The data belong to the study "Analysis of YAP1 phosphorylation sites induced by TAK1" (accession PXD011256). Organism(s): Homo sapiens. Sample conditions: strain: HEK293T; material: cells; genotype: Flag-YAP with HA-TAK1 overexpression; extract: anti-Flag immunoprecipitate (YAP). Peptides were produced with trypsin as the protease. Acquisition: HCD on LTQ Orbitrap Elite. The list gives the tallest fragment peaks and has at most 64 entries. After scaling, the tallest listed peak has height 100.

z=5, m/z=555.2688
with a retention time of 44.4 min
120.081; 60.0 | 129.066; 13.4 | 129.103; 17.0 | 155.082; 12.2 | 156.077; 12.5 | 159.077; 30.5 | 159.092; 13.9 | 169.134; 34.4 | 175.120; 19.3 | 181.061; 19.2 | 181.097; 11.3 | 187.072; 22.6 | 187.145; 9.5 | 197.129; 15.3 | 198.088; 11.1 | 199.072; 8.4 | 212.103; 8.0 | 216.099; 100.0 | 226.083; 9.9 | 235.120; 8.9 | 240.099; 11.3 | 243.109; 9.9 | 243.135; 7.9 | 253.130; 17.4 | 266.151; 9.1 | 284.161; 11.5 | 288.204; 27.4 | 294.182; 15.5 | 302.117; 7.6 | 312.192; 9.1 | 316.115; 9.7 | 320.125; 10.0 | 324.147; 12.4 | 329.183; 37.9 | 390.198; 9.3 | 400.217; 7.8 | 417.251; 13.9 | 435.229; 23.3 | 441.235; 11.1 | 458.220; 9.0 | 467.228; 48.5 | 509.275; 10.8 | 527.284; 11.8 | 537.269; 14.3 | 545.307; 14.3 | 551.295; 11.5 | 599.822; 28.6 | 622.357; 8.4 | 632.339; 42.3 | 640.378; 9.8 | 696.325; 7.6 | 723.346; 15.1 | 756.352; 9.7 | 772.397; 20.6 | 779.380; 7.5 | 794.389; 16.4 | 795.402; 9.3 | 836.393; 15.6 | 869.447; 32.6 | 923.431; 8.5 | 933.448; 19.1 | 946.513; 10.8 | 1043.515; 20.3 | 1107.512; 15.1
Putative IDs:
  SQLPTLEQDGGTQNPVSSPGM[+15.9949]SQELR: 99%
Mods: oxidation on M21 | Chemical formula: C113H186N34O45S | Explained intensity: 53% | From protein: Transcriptional coactivator YAP1 (YAP1, P46937) | Position in protein: 350-375 | Species: Homo sapiens
Fragment ions: {"216.099": "b2", "467.228": "y8++", "632.339": "y5", "329.183": "b3", "869.447": "y8-CH4SO", "288.204": "y2", "435.229": "y8-CH4SO++", "772.397": "y7-CH4SO", "1043.515": "y10-CH4SO", "175.120": "y1", "933.448": "y8", "836.393": "y7", "294.182": "int. LPT-H2O", "1107.512": "y10", "545.307": "y4", "417.251": "y3", "527.284": "b5", "284.161": "int. PVS", "441.235": "int. PTLE", "198.088": "b2-H2O", "509.275": "b5-H2O", "266.151": "int. PVS-H2O", "312.192": "int. LPT", "458.220": "y8-H2O++", "622.357": "b6-H2O", "199.072": "b2-NH3", "400.217": "y3-NH3", "302.117": "int. PGM[+15.9949]", "779.380": "y6"}